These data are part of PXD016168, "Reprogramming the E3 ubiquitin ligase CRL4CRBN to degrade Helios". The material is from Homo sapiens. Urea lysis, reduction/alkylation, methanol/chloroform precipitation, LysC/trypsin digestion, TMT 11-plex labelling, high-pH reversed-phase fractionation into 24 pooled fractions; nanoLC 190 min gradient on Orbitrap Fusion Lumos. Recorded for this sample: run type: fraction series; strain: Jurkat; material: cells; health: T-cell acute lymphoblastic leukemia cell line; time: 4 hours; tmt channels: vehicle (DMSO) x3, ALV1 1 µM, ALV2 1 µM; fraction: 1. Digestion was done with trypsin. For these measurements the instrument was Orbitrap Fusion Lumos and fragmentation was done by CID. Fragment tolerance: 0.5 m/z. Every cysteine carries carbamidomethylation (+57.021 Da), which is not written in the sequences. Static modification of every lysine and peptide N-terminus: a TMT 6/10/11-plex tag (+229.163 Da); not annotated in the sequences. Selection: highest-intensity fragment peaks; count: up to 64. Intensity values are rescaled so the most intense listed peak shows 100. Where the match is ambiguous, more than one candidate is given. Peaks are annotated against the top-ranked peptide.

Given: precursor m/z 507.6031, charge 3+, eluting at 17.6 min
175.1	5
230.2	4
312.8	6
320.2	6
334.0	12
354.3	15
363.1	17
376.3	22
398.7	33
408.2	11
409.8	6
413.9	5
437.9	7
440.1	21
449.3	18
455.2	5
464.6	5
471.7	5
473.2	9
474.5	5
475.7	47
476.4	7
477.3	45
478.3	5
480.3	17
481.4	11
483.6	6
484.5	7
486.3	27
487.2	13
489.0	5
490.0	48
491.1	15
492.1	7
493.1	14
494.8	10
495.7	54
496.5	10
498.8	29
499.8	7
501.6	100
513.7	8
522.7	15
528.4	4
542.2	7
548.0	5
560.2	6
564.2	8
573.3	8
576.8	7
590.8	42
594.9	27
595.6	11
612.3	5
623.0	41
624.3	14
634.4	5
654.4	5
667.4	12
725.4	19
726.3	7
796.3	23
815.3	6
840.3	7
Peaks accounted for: 376.3 -> y1 +K, 477.3 -> y2 +T, 624.3 -> y3 +M[Oxidation], 312.8 -> y3^2+, 725.4 -> y4 +T, 363.1 -> y4^2+, 667.4 -> b3 +HNW, 796.3 -> b4 +E, 398.7 -> b4^2+, 449.3 -> b5^2+ +T, 522.7 -> b6^2+ +M[Oxidation], 573.3 -> b7^2+ +T, 354.3 -> y4-18^2+, 513.7 -> b6-18^2+, 501.6 -> precursor-18^3+, 478.3 -> y2 M+1, 726.3 -> y4 M+1
Best candidate: HNWETM[Oxidation]TK (firm, 99%)
Theoretical neutral mass: 1519.7859 Da
Precursor mass error: +1.0 ppm
Bond coverage: 5 of 7
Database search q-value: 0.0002
Order taken from the database: H1-W3